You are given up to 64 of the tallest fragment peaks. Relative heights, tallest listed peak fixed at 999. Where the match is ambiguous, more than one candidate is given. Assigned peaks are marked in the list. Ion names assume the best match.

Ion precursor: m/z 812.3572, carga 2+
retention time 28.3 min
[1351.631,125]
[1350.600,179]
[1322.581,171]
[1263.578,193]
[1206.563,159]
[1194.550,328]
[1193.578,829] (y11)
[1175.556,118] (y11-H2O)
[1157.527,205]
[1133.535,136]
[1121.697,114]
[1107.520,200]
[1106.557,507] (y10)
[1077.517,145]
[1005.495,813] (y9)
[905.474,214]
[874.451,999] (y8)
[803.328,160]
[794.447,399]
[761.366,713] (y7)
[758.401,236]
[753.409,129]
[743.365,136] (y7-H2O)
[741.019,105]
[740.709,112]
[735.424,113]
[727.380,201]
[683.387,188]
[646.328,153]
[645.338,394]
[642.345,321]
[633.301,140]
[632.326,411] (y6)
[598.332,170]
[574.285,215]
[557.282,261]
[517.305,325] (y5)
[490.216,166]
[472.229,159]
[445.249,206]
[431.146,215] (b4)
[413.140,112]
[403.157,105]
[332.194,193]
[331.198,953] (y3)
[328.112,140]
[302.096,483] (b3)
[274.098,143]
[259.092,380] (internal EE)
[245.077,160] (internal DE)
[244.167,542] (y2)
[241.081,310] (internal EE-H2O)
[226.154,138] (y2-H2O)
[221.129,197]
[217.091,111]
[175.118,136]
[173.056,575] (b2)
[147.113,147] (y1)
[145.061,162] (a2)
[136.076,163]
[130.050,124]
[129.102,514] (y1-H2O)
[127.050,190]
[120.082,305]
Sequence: GDEESTMLEDSVSPK (prob. 0.99)
PTMs: none; Chemical formula: C65H106N16O30S; Precursor error: +1.0 ppm; Intensity explained: 54%; Order not shown by the fragments: G1-D2, S11-V12

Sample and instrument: Biological source: Homo sapiens. Experimental condition: material: blood serum; clinical group: healthy; extract: endogenous peptides (below 10 kDa ultrafiltrate, C18 desalted). Peptides analyzed as is, no protease digest. Measurements were performed with Q Exactive HF as the instrument.